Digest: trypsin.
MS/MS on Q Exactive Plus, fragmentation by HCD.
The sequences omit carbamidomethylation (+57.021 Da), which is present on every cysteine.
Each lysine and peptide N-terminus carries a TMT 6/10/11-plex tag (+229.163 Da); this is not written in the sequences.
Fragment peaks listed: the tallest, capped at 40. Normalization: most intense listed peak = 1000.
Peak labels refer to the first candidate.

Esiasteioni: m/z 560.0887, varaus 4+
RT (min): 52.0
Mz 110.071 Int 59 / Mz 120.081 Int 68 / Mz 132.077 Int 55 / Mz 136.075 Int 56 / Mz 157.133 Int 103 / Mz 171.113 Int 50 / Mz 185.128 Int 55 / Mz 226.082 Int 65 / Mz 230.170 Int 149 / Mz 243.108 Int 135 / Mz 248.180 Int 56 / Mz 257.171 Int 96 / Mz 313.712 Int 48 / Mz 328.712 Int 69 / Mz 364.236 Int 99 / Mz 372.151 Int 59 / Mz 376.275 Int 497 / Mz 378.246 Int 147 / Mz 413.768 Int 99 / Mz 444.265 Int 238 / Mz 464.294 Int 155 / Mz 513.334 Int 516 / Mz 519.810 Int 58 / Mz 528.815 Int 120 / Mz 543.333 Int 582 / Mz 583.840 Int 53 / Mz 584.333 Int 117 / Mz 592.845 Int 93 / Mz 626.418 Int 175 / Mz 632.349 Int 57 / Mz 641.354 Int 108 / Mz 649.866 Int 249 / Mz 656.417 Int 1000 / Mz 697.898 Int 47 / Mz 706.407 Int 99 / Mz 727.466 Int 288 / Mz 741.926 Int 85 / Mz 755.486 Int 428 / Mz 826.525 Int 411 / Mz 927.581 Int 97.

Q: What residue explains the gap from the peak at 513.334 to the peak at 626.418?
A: A difference of 113.084 is observed; it matches leucine or isoleucine (L/I), residue mass 113.084.

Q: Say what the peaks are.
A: b4 = 656.417, b3 = 543.333, y2 = 513.334, y1 = 376.275, b5 = 755.486, b6 = 826.525, y4 = 727.466, y9^2 = 649.866, b2 = 444.265, y3 = 626.418, y6^2 = 464.294, intact tag = 230.170, NQ internal = 243.108, y7^2 = 528.815, y8-NH3^2 = 584.333, y9-NH3^2 = 641.354, AL-CO internal = 157.133, y4^2 = 364.236, y10^2 = 706.407, y5^2 = 413.768, y6 = 927.581, y2^2 = 257.171, y8^2 = 592.845, y11^2 = 741.926, NQE internal = 372.151, imm. H = 110.071, y7-H2O^2 = 519.810, AL internal = 185.128, y8-H2O^2 = 583.840, VA internal = 171.113, y3^2 = 313.712, y10-NH3^2 = 697.898

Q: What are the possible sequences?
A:
1. VDVLVALNQETVTLHK (confident, 99%)

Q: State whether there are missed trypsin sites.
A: None were missed.

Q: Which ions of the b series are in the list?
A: b2, b3, b4, b5 and b6.

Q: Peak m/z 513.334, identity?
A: m/z 513.334 is y2: the last 2 residues (HK), charge 1+.

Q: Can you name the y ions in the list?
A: y1, y2, y3, y4, y5, y6, y7, y8, y9, y10 and y11.